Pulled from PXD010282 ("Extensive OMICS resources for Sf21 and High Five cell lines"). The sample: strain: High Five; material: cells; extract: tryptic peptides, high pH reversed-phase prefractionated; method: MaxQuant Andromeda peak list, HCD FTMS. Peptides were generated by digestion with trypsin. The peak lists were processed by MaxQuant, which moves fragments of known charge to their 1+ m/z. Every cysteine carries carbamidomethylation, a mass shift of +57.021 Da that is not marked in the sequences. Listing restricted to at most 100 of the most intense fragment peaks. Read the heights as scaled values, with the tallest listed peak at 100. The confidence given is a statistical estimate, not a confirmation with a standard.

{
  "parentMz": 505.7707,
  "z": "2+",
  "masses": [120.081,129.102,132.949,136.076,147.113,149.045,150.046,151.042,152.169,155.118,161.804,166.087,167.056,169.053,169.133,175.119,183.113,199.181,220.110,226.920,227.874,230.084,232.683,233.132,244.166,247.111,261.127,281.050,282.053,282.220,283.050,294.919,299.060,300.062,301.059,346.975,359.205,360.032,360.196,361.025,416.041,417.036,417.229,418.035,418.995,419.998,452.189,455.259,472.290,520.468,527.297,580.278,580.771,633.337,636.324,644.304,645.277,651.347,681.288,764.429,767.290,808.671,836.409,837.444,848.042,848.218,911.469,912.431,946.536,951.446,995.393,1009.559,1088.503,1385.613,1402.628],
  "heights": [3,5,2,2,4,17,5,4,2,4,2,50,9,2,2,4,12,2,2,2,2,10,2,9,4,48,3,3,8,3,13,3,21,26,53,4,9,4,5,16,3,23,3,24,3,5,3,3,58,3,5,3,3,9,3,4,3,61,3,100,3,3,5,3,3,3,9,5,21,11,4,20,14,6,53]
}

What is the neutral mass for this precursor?
That works out to 1009.527 Da: (m/z − 1.00728) × 2.

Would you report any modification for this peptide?
Yes (oxidation on M2).

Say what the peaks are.
147.113  y1
651.347  y5
764.429  y6
911.469  y7
247.111  b2
360.196  b3
129.102  y1-H2O
183.113  b2-CH4SO
455.259  internal IQNV
136.076  immonium Y

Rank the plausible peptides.
VM(ox)IQNVYK (strong, 90%)

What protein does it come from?
Uncharacterized protein LOC126911231 (LOC126911231, A0A9R0DTM1, Spodoptera frugiperda), residues 29 to 36 (not unique: other genes encoding it, 2).

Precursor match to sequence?
The deviation from the calculated m/z of 505.7706 is +0.2 ppm.

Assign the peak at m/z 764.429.
m/z 764.429 is due to y6, that is, the last 6 residues (IQNVYK), charge 1+.